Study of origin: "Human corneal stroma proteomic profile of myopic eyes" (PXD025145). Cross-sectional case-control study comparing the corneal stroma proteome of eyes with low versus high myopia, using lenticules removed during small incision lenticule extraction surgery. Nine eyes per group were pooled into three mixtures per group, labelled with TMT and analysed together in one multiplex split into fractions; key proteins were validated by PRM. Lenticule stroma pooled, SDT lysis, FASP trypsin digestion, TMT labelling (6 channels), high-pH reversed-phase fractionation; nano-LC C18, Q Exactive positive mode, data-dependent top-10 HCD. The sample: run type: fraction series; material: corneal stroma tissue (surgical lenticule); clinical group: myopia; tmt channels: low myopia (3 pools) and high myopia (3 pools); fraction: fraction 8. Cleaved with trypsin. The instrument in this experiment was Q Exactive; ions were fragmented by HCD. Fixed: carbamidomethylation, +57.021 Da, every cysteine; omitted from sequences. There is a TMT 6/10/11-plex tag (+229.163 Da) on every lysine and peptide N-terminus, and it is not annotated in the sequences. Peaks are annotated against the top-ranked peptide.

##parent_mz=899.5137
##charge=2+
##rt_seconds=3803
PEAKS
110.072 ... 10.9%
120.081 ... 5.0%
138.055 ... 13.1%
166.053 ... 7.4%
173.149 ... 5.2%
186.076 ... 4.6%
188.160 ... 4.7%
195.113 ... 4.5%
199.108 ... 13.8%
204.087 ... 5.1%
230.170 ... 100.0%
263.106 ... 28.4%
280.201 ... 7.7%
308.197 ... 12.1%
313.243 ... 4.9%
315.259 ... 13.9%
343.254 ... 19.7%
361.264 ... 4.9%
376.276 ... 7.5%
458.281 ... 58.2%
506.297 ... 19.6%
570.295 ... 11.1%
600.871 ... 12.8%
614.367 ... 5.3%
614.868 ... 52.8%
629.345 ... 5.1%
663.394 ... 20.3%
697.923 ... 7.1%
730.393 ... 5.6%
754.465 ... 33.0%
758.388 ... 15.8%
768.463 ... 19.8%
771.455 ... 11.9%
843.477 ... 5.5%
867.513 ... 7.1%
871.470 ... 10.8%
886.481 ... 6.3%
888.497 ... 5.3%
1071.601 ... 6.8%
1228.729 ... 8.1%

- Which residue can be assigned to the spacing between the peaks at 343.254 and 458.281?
  That is a gap of 115.027, so it matches aspartate (D) (residue mass 115.027).

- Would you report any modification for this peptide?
  Yes, as follows: oxidation on M12.

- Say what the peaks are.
  166.053 [y1 +M(+15.99)], 263.106 [y2 +P], 570.295 [y5 +PPI], 343.254 [b1 +L], 458.281 [b2 +D], 629.345 [b4 +GN], 758.388 [b5 +E], 871.470 [b6 +I], 1228.729 [b7 +K], 614.868 [b7^2], 663.394 [b8^2 +P], 768.463 [b10^2 +PI], 199.108 [y2-CH4SO], 506.297 [y5-CH4SO], 315.259 [a1], 730.393 [a5], 843.477 [a6], 867.513 [p-CH4SO^2], 195.113 [int(PP)], 308.197 [int(PPI)], 230.170 [tag ion]

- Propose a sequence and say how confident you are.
  #1 LDGNEIKPPIPM(+15.99), 0.85
#2 LDGNEIKPPIP(+15.99)M, 0.15
Too few site-determining ions to place the modification firmly.

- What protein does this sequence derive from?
  Keratocan (KERA, O60938), residues 327 to 338.

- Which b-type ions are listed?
  b1, b2, b4, b5, b6, b7, b8 and b10.